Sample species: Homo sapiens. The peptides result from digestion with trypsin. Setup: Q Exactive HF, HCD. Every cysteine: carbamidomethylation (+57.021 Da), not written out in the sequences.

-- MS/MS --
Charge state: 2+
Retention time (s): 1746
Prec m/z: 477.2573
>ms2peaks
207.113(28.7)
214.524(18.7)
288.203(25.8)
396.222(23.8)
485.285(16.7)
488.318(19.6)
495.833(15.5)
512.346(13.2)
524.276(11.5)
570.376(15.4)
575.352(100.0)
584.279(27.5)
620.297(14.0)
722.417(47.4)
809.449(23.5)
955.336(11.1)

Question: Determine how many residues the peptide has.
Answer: It contains 8 residues.

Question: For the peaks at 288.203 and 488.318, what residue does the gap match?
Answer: Observed 200.115, residue mass 200.116, matched to lysine (K) with lactylation.

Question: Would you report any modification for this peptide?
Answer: Yes, it is modified: lactylation on K6.

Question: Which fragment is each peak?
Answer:
288.203  y2+ +LR
488.318  y3+ +K[Lactyl]
575.352  y4+ +S
722.417  y5+ +F
809.449  y6+ +S
396.222  y6-H2O++

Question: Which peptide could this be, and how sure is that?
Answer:
- SGSFSK[Lactyl]LR: 90%

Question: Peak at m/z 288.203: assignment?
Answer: You are looking at y2+ at m/z 288.203, which corresponds to the last 2 residues (LR), charge 1+.

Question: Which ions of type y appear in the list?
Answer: y2, y3, y4, y5 and y6.

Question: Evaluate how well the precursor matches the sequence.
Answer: +2.4 ppm, based on a calculated m/z of 477.2562.

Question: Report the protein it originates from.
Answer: Isoform J of Kinesin light chain 1 (KLC1, Q07866-4), residues 559 to 566; the same sequence is also encoded elsewhere (other genes: 4).